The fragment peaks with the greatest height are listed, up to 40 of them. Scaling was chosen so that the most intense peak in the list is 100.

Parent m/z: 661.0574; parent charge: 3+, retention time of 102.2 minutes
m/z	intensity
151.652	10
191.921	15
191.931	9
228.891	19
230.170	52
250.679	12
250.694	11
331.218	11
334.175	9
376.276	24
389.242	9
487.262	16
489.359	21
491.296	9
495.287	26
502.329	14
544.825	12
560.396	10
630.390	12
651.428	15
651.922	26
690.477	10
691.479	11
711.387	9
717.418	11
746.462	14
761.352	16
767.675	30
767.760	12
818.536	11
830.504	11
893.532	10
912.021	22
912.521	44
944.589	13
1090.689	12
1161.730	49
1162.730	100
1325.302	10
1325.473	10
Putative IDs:
#1 [+229.1629]-GK[+229.1629]SEEVFGEALK[+229.1629]: 99%
Modifications: a TMT 6/10/11-plex tag on the N-terminus, a TMT 6/10/11-plex tag on K2 and a TMT 6/10/11-plex tag on K12
Calculated monoisotopic mass: 1980.1500 Da
Error: +0.2 ppm
Explained intensity: 24%
Bonds covered: 6 of 11
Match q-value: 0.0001
Neutral mass: 1980.150 Da
Order not shown by the fragments: G1-E5, G8-E9
Assignments:
230.170: tag ion
495.287: b5++
376.276: y1
489.359: y2
746.462: y5
544.825: b6++
560.396: y3
893.532: y6
711.387: b9++

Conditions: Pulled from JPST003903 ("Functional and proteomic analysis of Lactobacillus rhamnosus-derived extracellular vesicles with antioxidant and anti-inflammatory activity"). Species: Lacticaseibacillus rhamnosus. The study compares the proteomes of naturally secreted extracellular vesicles (EVs) and artificially generated cell-derived vesicles (CDVs) from a water kefir isolate of Lactobacillus rhamnosus. The vesicle types were also compared in antioxidant and anti-inflammatory cell assays. Six samples were TMT 6-plex labelled and pooled into one LC-MS/MS run. Vesicles lysed in 8 M urea, reduced with DTT, alkylated with iodoacetamide, trypsin digested, C18 desalted, TMT 6-plex labelled and pooled; nano-LC on PepMap C18 50 cm, 180 min gradient, Orbitrap Exploris 480. Conditions of this sample: strain: BS-Pro-8 (KCTC 15876BP); material: bacterial vesicles (extracellular vesicles and cell-derived vesicles, pooled); method: TMT 6-plex, nano-LC C18, Orbitrap Exploris 480; tmt channels: extracellular vesicles and cell-derived vesicles. Digested with trypsin. Fragmented by HCD.